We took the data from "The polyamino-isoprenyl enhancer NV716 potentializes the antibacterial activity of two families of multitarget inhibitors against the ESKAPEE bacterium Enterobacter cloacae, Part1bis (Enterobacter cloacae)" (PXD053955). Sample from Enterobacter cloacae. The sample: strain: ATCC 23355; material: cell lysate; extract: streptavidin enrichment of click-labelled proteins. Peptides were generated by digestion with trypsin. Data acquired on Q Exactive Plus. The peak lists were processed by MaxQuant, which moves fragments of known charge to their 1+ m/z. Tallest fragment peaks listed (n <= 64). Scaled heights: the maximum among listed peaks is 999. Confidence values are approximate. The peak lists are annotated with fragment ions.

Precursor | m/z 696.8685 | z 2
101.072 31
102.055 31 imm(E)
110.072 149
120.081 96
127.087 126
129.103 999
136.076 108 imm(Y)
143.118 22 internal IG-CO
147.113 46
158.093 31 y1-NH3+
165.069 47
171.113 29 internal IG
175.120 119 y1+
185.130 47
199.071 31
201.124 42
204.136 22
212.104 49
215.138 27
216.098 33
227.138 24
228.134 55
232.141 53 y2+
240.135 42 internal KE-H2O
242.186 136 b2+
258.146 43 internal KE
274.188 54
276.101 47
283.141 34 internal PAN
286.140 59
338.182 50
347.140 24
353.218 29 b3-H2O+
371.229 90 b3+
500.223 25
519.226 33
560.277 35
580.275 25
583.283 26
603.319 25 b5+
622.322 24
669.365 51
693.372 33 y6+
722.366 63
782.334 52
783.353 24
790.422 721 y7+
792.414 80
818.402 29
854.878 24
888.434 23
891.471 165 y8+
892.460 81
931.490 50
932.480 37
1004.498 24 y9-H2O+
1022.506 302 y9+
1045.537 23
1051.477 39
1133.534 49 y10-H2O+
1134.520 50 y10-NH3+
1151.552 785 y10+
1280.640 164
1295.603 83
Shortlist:
- LKEMTPANYIGR (firm)
Formula: C61H101N17O18S
Mass error: -0.5 ppm
Share of listed intensity explained: 49%
Neutral mass: 1391.722 Da
Order not fixed by the main ion series: L1-K2, A7-I10